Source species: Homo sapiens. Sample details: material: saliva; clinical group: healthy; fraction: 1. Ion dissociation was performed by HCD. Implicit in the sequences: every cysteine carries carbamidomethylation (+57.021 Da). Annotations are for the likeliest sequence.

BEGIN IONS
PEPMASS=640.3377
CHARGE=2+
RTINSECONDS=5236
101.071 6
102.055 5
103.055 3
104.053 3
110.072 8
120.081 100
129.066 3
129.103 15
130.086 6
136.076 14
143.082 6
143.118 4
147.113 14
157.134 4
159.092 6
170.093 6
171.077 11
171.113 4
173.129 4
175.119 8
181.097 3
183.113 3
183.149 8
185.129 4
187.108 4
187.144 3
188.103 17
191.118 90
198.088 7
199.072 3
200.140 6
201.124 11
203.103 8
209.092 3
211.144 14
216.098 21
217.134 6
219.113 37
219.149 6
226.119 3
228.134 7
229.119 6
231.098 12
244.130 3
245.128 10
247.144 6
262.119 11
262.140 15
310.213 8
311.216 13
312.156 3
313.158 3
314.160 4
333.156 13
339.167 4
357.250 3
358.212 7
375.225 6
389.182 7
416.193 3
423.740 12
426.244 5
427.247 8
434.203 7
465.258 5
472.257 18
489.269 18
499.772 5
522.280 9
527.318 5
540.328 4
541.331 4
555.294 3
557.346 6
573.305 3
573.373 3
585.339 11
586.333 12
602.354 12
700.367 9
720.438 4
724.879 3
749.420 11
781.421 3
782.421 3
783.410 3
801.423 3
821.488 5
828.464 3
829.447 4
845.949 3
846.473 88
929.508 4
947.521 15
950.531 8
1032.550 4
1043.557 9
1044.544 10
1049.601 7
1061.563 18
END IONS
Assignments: 147.11 -> y(1), 262.14 -> y(2), 375.23 -> y(3), 489.27 -> y(4), 602.35 -> y(5), 749.42 -> y(6), 846.47 -> y(7), 423.74 -> y(7)(2+), 947.52 -> y(8), 1061.56 -> y(9), 219.11 -> b(2), 333.16 -> b(3), 434.20 -> b(4), 129.10 -> y(1)-18, 130.09 -> y(1)-17, 244.13 -> y(2)-18, 828.46 -> y(7)-18, 829.45 -> y(7)-17, 929.51 -> y(8)-18, 465.26 -> y(8)-18(2+), 1043.56 -> y(9)-18, 1044.54 -> y(9)-17, 522.28 -> y(9)-18(2+), 416.19 -> b(4)-18, 191.12 -> a(2), 188.10 -> NT-28 internal, 198.09 -> NT-18 internal, 200.14 -> LN-28 internal, 201.12 -> ID-28 internal, 216.10 -> NT internal, 217.13 -> PF-28 internal, 228.13 -> LN internal, 229.12 -> ID internal, 245.13 -> PF internal, 262.12 -> FN internal, 358.21 -> PFL internal, 472.26 -> PFLN internal, 585.34 -> PFLNI internal, 700.37 -> PFLNID internal, 120.08 -> Imm-F
Peptide: AFNTPFLNIDK (confidence 0.99)
Theoretical neutral mass: 1278.6608 Da
Precursor mass error: +0.0 ppm
Intensity explained: 68%
Protein: Keratinocyte differentiation-associated protein (KRTDAP, P60985)
Stretches of unproven order: A1-F2